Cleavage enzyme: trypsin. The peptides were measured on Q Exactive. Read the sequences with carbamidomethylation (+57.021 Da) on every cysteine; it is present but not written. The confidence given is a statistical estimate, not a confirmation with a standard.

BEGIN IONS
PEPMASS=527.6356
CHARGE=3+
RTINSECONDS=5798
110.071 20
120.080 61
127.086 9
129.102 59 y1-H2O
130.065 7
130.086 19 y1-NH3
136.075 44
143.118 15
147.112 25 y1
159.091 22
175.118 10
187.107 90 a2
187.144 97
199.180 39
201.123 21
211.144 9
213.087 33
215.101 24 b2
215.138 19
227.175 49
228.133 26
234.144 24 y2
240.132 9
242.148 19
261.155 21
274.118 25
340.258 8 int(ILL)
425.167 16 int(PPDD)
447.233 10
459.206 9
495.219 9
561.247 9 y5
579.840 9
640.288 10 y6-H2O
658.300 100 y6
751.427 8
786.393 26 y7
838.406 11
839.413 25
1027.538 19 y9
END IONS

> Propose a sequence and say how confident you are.
DVILLLQKPPDDSK
Probability correct: 99%

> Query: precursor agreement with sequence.
The theoretical value, m/z 527.6347, yields a relative error of +1.8 ppm.